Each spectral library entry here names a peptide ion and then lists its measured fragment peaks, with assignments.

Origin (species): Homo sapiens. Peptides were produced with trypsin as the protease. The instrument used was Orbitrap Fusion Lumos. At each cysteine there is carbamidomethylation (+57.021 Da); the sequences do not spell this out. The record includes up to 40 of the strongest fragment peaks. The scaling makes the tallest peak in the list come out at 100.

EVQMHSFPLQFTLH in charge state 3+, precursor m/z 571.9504
149.127 <27%>
149.135 <85%>
149.157 <25%>
156.076 <83%> = y1
183.112 <32%>
183.149 <34%>
201.123 <60%> = a2
211.143 <44%>
216.097 <100%>
229.116 <15%> = b2
231.115 <24%>
260.196 <35%>
269.158 <30%> = y2
315.166 <46%>
339.166 <18%> = b3-H2O
340.187 <30%>
341.180 <20%>
342.184 <68%>
370.208 <22%> = y3
407.189 <15%>
413.257 <19%>
441.252 <51%>
517.277 <35%> = y4
587.348 <27%>
627.323 <20%> = y5-H2O
628.309 <49%> = y5-NH3
629.320 <15%>
645.333 <21%> = y5
694.300 <26%> = b6-H2O
710.363 <16%>
715.407 <84%>
783.349 <16%>
823.357 <46%>
828.492 <94%>
841.364 <65%> = b7-H2O
855.481 <21%> = y7
901.533 <17%>
927.557 <42%>
1026.563 <21%>
1090.562 <28%>
P(correct): 99%